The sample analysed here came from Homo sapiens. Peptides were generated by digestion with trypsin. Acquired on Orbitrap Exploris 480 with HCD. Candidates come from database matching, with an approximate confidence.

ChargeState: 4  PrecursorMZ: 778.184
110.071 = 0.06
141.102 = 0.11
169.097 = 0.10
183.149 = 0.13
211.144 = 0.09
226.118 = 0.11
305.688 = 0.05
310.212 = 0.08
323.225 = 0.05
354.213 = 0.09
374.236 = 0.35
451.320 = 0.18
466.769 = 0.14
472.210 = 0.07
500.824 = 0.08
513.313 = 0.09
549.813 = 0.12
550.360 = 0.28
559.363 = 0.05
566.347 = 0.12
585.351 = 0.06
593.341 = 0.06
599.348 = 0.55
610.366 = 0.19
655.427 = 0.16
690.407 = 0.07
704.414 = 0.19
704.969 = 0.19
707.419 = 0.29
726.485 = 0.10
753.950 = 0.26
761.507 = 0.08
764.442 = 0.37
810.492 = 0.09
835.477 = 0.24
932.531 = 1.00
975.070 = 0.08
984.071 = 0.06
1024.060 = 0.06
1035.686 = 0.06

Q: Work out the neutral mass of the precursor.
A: Taking the proton mass 1.00728 off the m/z and then multiplying by 4 gives 3108.707 Da.

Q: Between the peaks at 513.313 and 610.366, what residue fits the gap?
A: Gap: 97.053 | Match: proline (P) | Residue mass: 97.053

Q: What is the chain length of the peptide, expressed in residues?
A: It has 23 residues.

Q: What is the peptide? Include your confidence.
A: [TMTpro]-S[Phospho]PPK[TMTpro]VPIVIQDDSLPAGPPPQIR
How sure: very likely

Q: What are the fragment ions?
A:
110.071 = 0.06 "n/a"
141.102 = 0.11 "internal PA-CO"
169.097 = 0.10 "internal PA"
183.149 = 0.13 "internal PI-CO"
211.144 = 0.09 "internal PI"
226.118 = 0.11 "internal PQ"
305.688 = 0.05 "y5^2"
310.212 = 0.08 "internal VPI"
323.225 = 0.05 "n/a"
354.213 = 0.09 "y6^2"
374.236 = 0.35 "n/a"
451.320 = 0.18 "n/a"
466.769 = 0.14 "y9^2"
472.210 = 0.07 "b1"
500.824 = 0.08 "b4-H3PO4^2"
513.313 = 0.09 "y4"
549.813 = 0.12 "b4^2"
550.360 = 0.28 "b5-H3PO4^2"
559.363 = 0.05 "n/a"
566.347 = 0.12 "n/a"
585.351 = 0.06 "n/a"
593.341 = 0.06 "y5-NH3"
599.348 = 0.55 "b5^2"
610.366 = 0.19 "y5"
655.427 = 0.16 "b7-H3PO4^2"
690.407 = 0.07 "n/a"
704.414 = 0.19 "b7^2"
704.969 = 0.19 "b8-H3PO4^2"
707.419 = 0.29 "y6"
726.485 = 0.10 "internal PPK[TMTpro]V"
753.950 = 0.26 "b8^2"
761.507 = 0.08 "b9-H3PO4^2"
764.442 = 0.37 "y7"
810.492 = 0.09 "b9^2"
835.477 = 0.24 "y8"
932.531 = 1.00 "y9"
975.070 = 0.08 "n/a"
984.071 = 0.06 "b13-H3PO4^2"
1024.060 = 0.06 "b13-H2O^2"
1035.686 = 0.06 "n/a"

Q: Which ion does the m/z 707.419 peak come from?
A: The signal at m/z 707.419 is annotated y6: the last 6 residues (PPPQIR), charge 1+.

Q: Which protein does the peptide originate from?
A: SUZ RNA-binding domain-containing (SZRD1, Q7Z422), residues 39 to 61.

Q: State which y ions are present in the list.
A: y4, y5, y6, y7, y8 and y9.

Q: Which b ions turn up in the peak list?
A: b1, b4, b5, b7, b8 and b9.